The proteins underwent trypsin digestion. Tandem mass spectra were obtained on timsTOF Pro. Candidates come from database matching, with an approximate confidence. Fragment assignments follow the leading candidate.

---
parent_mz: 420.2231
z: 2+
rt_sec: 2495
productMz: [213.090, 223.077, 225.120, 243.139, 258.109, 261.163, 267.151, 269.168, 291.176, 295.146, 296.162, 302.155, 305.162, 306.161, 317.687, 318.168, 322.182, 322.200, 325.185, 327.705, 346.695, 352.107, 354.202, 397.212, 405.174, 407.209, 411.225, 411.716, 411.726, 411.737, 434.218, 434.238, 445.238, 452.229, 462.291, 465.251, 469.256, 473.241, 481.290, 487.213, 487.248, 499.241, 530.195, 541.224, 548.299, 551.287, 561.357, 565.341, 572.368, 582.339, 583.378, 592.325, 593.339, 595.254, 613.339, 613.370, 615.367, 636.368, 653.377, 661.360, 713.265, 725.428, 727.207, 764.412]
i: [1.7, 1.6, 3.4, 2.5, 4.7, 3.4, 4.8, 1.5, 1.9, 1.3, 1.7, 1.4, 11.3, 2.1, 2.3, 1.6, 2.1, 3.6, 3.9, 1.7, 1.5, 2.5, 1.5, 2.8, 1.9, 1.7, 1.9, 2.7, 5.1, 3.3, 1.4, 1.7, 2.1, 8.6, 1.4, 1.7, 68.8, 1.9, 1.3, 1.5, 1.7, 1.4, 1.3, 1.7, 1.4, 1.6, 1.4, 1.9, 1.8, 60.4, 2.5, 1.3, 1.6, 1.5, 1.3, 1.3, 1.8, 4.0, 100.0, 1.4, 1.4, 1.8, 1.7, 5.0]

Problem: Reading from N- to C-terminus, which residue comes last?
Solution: R (arginine).

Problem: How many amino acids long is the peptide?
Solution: Length: 7 residues.

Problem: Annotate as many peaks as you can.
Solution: 469.256 (y3 +FFR); 582.339 (y4 +L); 653.377 (y5 +A); 258.109 (b3 +GEA); 305.162 (y2-NH3); 452.229 (y3-NH3); 764.412 (y6-H2O); 267.151 (int(FF-CO)); 295.146 (int(FF))

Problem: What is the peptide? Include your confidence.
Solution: GEALFFR [near certain, 98%]

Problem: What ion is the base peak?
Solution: m/z 653.377 is due to y5, that is, the last 5 residues (ALFFR), charge 1+.